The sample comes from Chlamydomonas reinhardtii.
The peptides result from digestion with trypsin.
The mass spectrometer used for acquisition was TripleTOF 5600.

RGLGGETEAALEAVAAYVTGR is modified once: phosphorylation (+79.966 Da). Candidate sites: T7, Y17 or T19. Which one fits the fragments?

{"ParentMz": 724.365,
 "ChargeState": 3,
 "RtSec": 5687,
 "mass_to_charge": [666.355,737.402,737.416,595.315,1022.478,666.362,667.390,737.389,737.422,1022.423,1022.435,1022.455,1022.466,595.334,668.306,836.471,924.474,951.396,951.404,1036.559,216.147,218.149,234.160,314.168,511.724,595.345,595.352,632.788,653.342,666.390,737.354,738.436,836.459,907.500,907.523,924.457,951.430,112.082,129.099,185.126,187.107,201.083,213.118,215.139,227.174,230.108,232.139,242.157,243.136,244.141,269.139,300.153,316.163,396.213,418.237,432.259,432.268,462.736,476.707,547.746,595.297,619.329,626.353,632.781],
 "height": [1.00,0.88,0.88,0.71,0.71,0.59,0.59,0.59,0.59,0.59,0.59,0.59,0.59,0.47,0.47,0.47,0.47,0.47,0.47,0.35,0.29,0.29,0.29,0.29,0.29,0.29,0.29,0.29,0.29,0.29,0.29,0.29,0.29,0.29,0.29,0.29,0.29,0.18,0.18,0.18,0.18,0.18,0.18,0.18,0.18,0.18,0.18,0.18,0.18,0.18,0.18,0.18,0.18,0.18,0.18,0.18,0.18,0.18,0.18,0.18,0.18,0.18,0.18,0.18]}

Ion(s) y5 at 595.315, y6 at 666.355 and y7 at 737.389: match for T7, no match for Y17. The site that agrees with y5 at 595.315, y6 at 666.355 and y7 at 737.389 is T7 and not T19. The residue carrying it is T7: RGLGGET(ph)EAALEAVAAYVTGR.

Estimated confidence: 0.99
Assignments: 232.139 y2; 432.259 y4; 595.315 y5; 666.355 y6; 737.389 y7; 836.459 y8; 907.500 y9; 1036.559 y10; 951.396 b9; 1022.435 b10; 511.724 b10^2+; 632.781 b12^2+; 668.306 b13^2+; 316.163 y3-NH3; 653.342 b7-H3PO4; 924.457 b10-H3PO4; 462.736 b10-H3PO4^2+; 300.153 internal EAV